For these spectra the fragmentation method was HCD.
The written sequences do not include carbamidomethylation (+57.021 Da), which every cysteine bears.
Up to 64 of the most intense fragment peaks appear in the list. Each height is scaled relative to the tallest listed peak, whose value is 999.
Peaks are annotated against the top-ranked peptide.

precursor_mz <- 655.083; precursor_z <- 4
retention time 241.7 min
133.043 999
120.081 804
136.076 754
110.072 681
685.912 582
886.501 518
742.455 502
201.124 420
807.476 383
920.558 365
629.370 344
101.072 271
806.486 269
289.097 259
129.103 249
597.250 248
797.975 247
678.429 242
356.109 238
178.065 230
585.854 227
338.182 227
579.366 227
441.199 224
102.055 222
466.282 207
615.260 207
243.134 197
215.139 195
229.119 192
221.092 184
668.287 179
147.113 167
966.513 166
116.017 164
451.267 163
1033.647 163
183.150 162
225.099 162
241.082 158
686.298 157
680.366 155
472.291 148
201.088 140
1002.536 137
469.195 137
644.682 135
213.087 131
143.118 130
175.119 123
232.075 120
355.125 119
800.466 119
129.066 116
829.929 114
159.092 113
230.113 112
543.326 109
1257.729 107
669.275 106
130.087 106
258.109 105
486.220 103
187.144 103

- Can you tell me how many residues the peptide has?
  21 residues long.

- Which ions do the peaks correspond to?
  147.113 [y1 +K], 466.282 [y3 +YR], 579.366 [y4 +L], 678.429 [y5 +V], 807.476 [y6 +E], 920.558 [y7 +L], 1033.647 [y8 +I], 585.854 [y9++ +H], 1257.729 [y10 +S], 629.370 [y10++], 685.912 [y11++ +L], 742.455 [y12++ +L], 806.486 [y13++ +Q], 886.501 [y14++ +C], 966.513 [y15++ +C], 644.682 [y15+++], 258.109 [b2 +QE], 486.220 [b4 +DL], 615.260 [b5 +E], 686.298 [b6 +A], 129.103 [y1-H2O], 130.087 [y1-NH3], 797.975 [y13-NH3++], 241.082 [b2-NH3], 355.125 [b3-H2O], 356.109 [b3-NH3], 469.195 [b4-NH3], 597.250 [b5-H2O], 668.287 [b6-H2O], 669.275 [b6-NH3], 101.072 [a1], 230.113 [a2], 201.088 [EA internal], 201.124 [LS internal], 215.139 [LE-CO internal], 225.099 [SH internal], 229.119 [DL internal], 232.075 [AC internal], 243.134 [LE internal], 289.097 [CQ internal], 338.182 [LSH internal], 451.267 [LLSH internal], 102.055 [E immonium], 110.072 [H immonium], 133.043 [C(cam) immonium], 136.076 [Y immonium]

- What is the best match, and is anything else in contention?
  QEDLEACCQLLSHILEVLYRK
Certainty: 0.99